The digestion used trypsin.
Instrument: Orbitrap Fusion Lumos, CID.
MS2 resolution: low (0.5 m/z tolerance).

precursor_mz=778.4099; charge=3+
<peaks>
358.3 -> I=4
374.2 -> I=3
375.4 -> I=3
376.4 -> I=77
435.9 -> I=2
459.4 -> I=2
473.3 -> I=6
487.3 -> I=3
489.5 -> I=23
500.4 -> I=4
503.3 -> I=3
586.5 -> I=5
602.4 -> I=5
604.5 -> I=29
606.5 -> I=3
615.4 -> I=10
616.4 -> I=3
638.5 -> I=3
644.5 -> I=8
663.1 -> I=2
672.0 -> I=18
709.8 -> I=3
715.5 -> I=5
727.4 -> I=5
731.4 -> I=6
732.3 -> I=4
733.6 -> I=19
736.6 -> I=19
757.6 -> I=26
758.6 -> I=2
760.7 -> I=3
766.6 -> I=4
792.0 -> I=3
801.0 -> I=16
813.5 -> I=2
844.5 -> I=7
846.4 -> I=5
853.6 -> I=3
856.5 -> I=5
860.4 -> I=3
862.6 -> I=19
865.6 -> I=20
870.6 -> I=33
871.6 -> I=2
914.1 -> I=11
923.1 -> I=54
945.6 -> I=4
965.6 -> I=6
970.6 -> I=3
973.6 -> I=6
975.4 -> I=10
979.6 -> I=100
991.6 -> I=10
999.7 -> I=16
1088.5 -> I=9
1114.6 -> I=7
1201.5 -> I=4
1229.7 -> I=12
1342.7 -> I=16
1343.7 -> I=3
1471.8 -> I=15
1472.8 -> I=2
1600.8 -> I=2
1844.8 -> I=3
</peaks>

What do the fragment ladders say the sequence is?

Precursor m/z 778.4099, charge 3+, neutral mass 2332.208 Da.

Series: y; read from: C-terminus; start: water plus a proton (19.018):
y1 376.4: +357.4 = K(+229.16)
y2 489.5: +113.1 = L/I
y3 604.5: +115.0 = D
y4 733.6: +129.1 = E
y5 862.6: +129.0 = E
y6 991.6: +129.0 = E
From the last y ion up to MH+: 1341.6 = unidentified residues

Series: b; read from: N-terminus; start: a proton (1.007):
b1 358.3: +357.3 = Q with the terminal +229.16
b2 459.4: +101.1 = T
b4 644.5: +185.1 = a gap (could be A + N, or G + Q, in either order)
b5 757.6: +113.1 = L/I
b6 870.6: +113.0 = L/I
b7 999.7: +129.1 = E
b8 1114.6: +114.9 = D
b9 1229.7: +115.1 = D
b10 1342.7: +113.0 = L/I
b11 1471.8: +129.1 = E
b12 1600.8: +129.0 = E
b14 1844.8: +244.0 = a gap (could be D + E, or F + P, or L/I + M, or M(+15.99) + P, in either order)
The whole peptide (MH+ - H2O) lies 470.4 above the last b ion, matching a gap (could be K(+229.16) + L/I, in either order)

Combined: (+229.16)-QT{185.1}LLEDDLEEEDLK(+229.16). These steps give only the mass of each gap. L stands for leucine or isoleucine, which have the same mass.

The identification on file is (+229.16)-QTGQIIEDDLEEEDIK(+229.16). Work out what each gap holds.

The gap of 185.1 is GQ, calculated 185.080.
Calculated mass 2332.205 Da; observed 2332.208 Da.

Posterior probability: 99%
Peak assignments: 358.3 [b1], 376.4 [y1], 459.4 [b2], 489.5 [y2], 586.5 [y3-H2O], 604.5 [y3], 606.5 [b9-H2O(2+)], 615.4 [b9(2+)], 644.5 [b4], 663.1 [b10-H2O(2+)], 672.0 [b10(2+)], 715.5 [y4-H2O], 733.6 [y4], 736.6 [b11(2+)], 757.6 [b5], 758.6 [b5 isotope], 792.0 [b12-H2O(2+)], 801.0 [b12(2+)], 844.5 [y5-H2O], 853.6 [b6-NH3], 856.5 [b13-H2O(2+)], 862.6 [y5], 865.6 [b13(2+)], 870.6 [b6], 871.6 [b6 isotope], 914.1 [b14-H2O(2+)], 923.1 [b14(2+)], 970.6 [b15-H2O(2+)], 973.6 [y6-H2O], 979.6 [b15(2+)], 991.6 [y6], 999.7 [b7], 1114.6 [b8], 1229.7 [b9], 1342.7 [b10], 1343.7 [b10 isotope], 1471.8 [b11], 1472.8 [b11 isotope], 1600.8 [b12], 1844.8 [b14]